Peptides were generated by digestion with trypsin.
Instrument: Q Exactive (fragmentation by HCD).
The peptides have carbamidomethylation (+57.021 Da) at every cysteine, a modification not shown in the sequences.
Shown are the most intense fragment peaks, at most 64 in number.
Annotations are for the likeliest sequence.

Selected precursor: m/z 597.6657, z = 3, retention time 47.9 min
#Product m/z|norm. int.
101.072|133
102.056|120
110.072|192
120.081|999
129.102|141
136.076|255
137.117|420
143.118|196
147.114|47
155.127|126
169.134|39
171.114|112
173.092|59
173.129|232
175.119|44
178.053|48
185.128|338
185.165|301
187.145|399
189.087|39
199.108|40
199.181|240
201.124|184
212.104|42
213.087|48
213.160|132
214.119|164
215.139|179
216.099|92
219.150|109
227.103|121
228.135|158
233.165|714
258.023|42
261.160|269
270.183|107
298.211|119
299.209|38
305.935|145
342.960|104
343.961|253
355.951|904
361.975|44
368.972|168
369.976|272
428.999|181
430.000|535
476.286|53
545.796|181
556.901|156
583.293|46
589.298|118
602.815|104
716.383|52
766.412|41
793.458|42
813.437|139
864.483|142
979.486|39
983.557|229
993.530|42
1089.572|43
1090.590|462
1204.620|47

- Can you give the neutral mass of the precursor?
  Applying (m/z − 1.00728) × 3 yields 1789.975 Da.

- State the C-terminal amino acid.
  R, that is, arginine.

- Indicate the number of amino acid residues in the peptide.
  Peptide length = 16 residues.

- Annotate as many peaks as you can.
  y1 +R[+10.0083] = 185.128, y2 +I = 298.211, y6 = 793.458, y7 +A = 864.483, y8 +E = 993.530, y9 +P = 1090.590, y9++ = 545.796, y10 +N = 1204.620, y10++ = 602.815, y13++ +GGL = 716.383, b2 +IF = 261.160, a2 = 233.165, int VGG = 214.119, int GGL = 228.135, imm. E = 102.056, imm. F = 120.081

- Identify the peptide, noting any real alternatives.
  IFVGGLNPEATEEK[+8.0142]IR[+10.0083] [99%]

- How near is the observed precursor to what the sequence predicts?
  Theoretical m/z 597.6637; mass error +3.3 ppm.